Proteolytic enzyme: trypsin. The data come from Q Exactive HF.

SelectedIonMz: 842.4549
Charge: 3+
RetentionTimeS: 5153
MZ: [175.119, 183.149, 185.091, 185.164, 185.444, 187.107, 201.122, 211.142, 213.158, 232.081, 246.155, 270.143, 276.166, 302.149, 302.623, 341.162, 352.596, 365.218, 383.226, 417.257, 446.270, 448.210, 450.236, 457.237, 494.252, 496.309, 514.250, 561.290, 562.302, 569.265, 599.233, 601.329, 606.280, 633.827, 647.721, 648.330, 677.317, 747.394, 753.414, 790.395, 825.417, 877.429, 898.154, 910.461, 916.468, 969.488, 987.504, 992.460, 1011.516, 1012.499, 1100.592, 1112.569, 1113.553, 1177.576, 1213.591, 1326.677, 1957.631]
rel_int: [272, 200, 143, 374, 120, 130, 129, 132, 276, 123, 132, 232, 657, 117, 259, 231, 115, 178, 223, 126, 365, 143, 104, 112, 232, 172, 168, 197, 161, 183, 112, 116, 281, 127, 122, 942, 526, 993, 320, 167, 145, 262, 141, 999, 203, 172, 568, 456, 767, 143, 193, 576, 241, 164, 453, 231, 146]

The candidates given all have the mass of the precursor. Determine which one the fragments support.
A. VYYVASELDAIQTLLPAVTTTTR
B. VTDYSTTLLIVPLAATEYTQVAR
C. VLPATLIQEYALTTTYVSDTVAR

Selected: C, VLPATLIQEYALTTTYVSDTVAR. b and y ions that find a matching peak: 2 for A, 3 for B and 12 for C.

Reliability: 99%
Assignments: 175.119 [y(1)], 246.155 [y(2)], 446.270 [y(4)], 561.290 [y(5)], 648.330 [y(6)], 747.394 [y(7)], 910.461 [y(8)], 1011.516 [y(9)], 1112.569 [y(10)], 1213.591 [y(11)], 1326.677 [y(12)], 213.158 [b(2)], 185.164 [a(2)], 183.149 [internal LP-CO], 187.107 [internal VS], 201.122 [internal TV], 211.142 [internal LP], 270.143 [internal PAT], 383.226 [internal LPAT], 496.309 [internal PATLI]